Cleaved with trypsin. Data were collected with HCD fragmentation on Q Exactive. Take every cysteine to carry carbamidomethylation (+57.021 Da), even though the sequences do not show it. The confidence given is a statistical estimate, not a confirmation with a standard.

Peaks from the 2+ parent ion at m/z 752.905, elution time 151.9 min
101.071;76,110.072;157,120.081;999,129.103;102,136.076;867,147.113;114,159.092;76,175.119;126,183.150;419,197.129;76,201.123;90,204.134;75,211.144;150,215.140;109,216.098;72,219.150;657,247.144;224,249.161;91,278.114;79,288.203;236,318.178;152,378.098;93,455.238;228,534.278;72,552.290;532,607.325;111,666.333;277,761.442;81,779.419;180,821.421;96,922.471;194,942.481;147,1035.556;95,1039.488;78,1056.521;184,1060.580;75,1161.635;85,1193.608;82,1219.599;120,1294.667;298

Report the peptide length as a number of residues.
A total of 14 residues.

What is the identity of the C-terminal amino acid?
Arginine, written R.

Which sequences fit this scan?
* PITGTITVDGFDIR [0.99]

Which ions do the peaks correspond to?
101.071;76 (n/a),110.072;157 (n/a),120.081;999 (imm F),129.103;102 (n/a),136.076;867 (n/a),147.113;114 (n/a),159.092;76 (n/a),175.119;126 (y1),183.150;419 (a2),197.129;76 (n/a),201.123;90 (n/a),204.134;75 (n/a),211.144;150 (b2),215.140;109 (n/a),216.098;72 (n/a),219.150;657 (n/a),247.144;224 (n/a),249.161;91 (n/a),278.114;79 (n/a),288.203;236 (y2),318.178;152 (n/a),378.098;93 (n/a),455.238;228 (n/a),534.278;72 (n/a),552.290;532 (n/a),607.325;111 (y5),666.333;277 (n/a),761.442;81 (n/a),779.419;180 (n/a),821.421;96 (y7),922.471;194 (y8),942.481;147 (n/a),1035.556;95 (y9),1039.488;78 (n/a),1056.521;184 (n/a),1060.580;75 (n/a),1161.635;85 (n/a),1193.608;82 (y11),1219.599;120 (n/a),1294.667;298 (y12)